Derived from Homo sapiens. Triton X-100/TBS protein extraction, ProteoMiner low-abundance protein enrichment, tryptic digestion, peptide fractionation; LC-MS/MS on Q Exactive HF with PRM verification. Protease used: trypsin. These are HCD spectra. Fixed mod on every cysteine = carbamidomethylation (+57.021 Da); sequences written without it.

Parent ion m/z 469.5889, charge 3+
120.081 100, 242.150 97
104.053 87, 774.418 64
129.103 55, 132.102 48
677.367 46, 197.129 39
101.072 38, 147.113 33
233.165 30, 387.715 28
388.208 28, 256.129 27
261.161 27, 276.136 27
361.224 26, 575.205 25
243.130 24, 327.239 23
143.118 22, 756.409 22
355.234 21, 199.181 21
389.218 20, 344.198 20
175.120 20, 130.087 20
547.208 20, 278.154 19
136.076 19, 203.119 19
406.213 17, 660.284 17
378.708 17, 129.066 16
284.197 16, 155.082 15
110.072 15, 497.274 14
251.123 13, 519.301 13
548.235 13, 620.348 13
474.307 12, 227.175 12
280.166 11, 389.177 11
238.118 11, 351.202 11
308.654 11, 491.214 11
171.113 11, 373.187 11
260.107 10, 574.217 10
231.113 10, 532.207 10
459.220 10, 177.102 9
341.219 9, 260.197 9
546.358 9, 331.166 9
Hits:
1. AGLIFMPGTIQMK - 99%
Mods: none | Share of listed intensity explained: 63% | Neutral mass: 1405.745 Da
Peak identities: a2 at 101.072 | Imm-M at 104.053 | Imm-F at 120.081 | b2 at 129.066 | y1-H2O at 129.103 | y1-NH3 at 130.087 | internal GL-CO at 143.118 | y1 at 147.113 | internal PG at 155.082 | internal GL at 171.113 | internal LI-CO at 199.181 | internal LI at 227.175 | internal IF-CO at 233.165 | internal PGT-H2O at 238.118 | b3 at 242.150 | internal PGT at 256.129 | internal QM at 260.107 | internal IF at 261.161 | y2 at 278.154 | internal GLI at 284.197 | a4 at 327.239 | b4 at 355.234 | y7-H2O++ at 378.708 | y7++ at 387.715 | y3 at 406.213 | internal PGTIQ at 497.274 | y4 at 519.301 | y5 at 620.348 | y6 at 677.367 | y7-H2O at 756.409 | y7 at 774.418